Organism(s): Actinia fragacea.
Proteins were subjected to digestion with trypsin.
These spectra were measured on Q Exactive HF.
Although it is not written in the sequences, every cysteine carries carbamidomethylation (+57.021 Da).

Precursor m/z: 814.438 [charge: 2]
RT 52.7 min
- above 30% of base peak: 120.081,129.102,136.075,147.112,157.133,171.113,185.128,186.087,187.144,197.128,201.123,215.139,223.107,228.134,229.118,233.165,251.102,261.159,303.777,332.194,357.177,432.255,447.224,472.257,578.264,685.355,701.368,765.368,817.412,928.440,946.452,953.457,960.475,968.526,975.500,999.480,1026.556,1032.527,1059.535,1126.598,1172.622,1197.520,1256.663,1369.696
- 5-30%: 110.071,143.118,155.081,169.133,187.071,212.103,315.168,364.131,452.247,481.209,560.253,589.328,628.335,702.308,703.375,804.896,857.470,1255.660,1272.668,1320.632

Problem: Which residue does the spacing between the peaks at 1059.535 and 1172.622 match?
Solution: Measured gap 113.087 versus residue mass 113.084: a match to leucine or isoleucine (L/I).

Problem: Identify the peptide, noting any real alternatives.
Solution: GAVEVLLENNASVNAK
Assignment confidence: very strong, 99%

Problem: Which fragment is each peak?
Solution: 1059.535 (y_10), 332.194 (y_3), 1172.622 (y_11), 685.355 (y_7-H2O), 357.177 (b_4), 228.134 (b_3), 946.452 (y_9), 817.412 (y_8), 129.102 (y_1-H2O), 928.440 (y_9-H2O), 201.123 (y_2-NH3), 147.112 (y_1), 315.168 (y_3-NH3), 703.375 (y_7), 589.328 (y_6)
Further peaks fit a co-eluting peptide: SYGEGTGPIWM[+15.9949]SGLR, 2+, precursor 813.88. Ions: 251.102 (b_2), 432.255 (y_4), 765.368 (y_6), 975.500 (y_8), 1032.527 (y_9)